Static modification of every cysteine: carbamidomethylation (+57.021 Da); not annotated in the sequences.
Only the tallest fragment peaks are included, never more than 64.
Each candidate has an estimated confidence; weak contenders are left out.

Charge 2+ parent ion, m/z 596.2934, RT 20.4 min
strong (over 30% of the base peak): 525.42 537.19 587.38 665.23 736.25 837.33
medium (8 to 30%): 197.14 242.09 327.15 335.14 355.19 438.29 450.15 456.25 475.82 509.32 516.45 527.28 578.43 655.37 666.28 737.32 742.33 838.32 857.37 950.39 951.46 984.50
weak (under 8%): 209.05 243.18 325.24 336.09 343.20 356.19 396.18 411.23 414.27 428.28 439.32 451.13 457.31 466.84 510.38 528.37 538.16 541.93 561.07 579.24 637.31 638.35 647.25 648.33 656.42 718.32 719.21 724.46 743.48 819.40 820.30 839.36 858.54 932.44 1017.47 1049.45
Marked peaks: [(837.33, "y7"), (587.38, "precursor-H2O++"), (736.25, "y6"), (665.23, "y5"), (537.19, "y4"), (525.42, "y9++"), (950.39, "y8"), (838.32, "y7 isotope"), (509.32, "b6-H2O"), (456.25, "b5"), (242.09, "b3"), (527.28, "b6"), (475.82, "y8++"), (655.37, "b7"), (355.19, "b4"), (335.14, "y2"), (450.15, "y3"), (737.32, "y6 isotope"), (516.45, "y9-H2O++"), (438.29, "b5-H2O"), (666.28, "y5 isotope"), (742.33, "b8"), (951.46, "y8 isotope"), (327.15, "a4"), (857.37, "b9"), (820.30, "y7-NH3"), (538.16, "y4 isotope"), (637.31, "b7-H2O"), (428.28, "a5"), (656.42, "b7 isotope"), (510.38, "b6-H2O isotope"), (528.37, "b6 isotope"), (719.21, "y6-NH3"), (724.46, "b8-H2O"), (718.32, "y6-H2O"), (743.48, "b8 isotope"), (1017.47, "b10"), (439.32, "b5-H2O isotope"), (858.54, "b9 isotope"), (647.25, "y5-H2O"), (451.13, "y3 isotope"), (457.31, "b5 isotope"), (1049.45, "y9"), (819.40, "y7-H2O"), (932.44, "y8-H2O"), (356.19, "b4 isotope")]
ID: AAVLTAQSDCR (almost certain)
PTMs: only the fixed ones
Chemical formula: C47H82N16O18S
Calculated monoisotopic mass: 1190.5714 Da
Mass error: +0.7 ppm
Share of listed intensity explained: 88%
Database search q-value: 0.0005

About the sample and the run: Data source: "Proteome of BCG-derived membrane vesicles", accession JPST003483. Source organism: Mycobacterium tuberculosis variant bovis BCG. Sample details: strain: BCG; material: membrane vesicles; extract: SDS-PAGE in-gel tryptic digest. The peptides come from proteins digested with trypsin. Instrument = LTQ Orbitrap Velos Pro. Fragments were measured at unit resolution, so match them within 0.5 m/z.